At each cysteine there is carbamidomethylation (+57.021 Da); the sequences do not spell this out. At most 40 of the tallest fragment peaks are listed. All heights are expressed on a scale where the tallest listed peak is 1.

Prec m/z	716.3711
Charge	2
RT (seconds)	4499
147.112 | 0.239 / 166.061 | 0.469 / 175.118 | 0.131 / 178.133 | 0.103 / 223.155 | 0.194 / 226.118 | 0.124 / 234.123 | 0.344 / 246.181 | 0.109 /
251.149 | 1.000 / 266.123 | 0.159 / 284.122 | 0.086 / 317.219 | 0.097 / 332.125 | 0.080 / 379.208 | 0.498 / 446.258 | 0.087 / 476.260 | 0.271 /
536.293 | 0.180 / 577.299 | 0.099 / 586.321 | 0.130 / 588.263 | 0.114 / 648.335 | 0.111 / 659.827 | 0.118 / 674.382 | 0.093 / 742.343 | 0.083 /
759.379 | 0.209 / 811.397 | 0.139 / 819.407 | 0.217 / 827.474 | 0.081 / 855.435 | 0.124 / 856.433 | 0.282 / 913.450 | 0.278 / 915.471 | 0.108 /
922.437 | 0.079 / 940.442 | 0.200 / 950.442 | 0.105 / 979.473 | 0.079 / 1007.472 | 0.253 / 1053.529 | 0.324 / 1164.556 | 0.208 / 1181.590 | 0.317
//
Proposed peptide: IHQIEYAMEAVK
Reliability: 0.99
PTMs: none
Molecular formula: C64H102N16O19S
Bonds covered: 11 of 11
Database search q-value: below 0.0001
Taxon: Homo sapiens
Stretches of unproven order: none
Explained peaks:
147.112: y1
223.155: a2
246.181: y2
251.149: b2
266.123: internal HQ
317.219: y3
332.125: internal AME
379.208: b3
446.258: y4
577.299: y5
648.335: y6
659.827: y11++
811.397: y7
855.435: b7
922.437: y8-H2O
940.442: y8
1053.529: y9
1164.556: y10-NH3
1181.590: y10

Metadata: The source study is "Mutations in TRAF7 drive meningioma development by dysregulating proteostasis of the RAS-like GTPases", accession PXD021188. Biological source: Homo sapiens. Protease: trypsin. Spectra were acquired on Q Exactive HF.